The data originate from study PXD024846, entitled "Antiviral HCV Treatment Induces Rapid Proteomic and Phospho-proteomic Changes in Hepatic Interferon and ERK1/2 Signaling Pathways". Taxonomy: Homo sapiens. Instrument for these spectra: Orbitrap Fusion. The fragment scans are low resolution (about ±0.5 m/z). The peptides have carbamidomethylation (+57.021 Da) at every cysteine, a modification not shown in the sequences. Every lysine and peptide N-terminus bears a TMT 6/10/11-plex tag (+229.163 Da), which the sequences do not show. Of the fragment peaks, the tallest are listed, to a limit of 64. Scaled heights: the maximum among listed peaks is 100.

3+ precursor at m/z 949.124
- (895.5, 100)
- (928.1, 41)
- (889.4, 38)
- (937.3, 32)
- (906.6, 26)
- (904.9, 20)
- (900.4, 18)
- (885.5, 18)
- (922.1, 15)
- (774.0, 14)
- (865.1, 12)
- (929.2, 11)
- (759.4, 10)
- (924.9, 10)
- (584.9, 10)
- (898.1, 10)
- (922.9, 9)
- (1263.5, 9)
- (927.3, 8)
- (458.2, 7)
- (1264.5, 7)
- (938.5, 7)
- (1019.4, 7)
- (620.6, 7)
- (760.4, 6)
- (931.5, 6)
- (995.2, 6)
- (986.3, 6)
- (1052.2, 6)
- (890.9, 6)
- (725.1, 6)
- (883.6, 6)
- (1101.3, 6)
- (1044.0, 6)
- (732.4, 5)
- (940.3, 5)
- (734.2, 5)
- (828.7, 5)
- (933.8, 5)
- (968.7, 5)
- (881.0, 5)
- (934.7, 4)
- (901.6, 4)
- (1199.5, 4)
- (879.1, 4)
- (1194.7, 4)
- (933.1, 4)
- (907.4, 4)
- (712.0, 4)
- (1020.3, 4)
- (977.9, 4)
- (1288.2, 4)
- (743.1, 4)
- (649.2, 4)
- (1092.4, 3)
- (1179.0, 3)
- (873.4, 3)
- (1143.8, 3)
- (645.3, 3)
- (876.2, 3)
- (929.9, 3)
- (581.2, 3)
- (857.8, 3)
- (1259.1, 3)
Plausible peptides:
* VWEDRPSS(ph)AGSTPFPYNPLIM(ox)R (confidence 0.40)
* VWEDRPSSAGST(ph)PFPYNPLIM(ox)R (confidence 0.30)
* VWEDRPS(ph)SAGSTPFPYNPLIM(ox)R (confidence 0.15)
* VWEDRPSSAGS(ph)TPFPYNPLIM(ox)R (confidence 0.10)
The peaks do not settle the modification site.
From protein: Nuclear receptor corepressor 2 (NCOR2, Q9Y618) | Position in protein: 2446-2467 | Taxon: Homo sapiens
Fragment matches, assuming the first: 645.3 y5 | 1019.4 y8 | 1263.5 y10 | 1259.1 y21²⁺ | 584.9 b8-H3PO4²⁺ | 904.9 b14-H2O²⁺ | 1052.2 b17-H3PO4²⁺ | 759.4 y6 or b4 | 865.1 b14-H3PO4²⁺ or y15-H2O²⁺ | 1020.3 y8+i | 1264.5 y10+i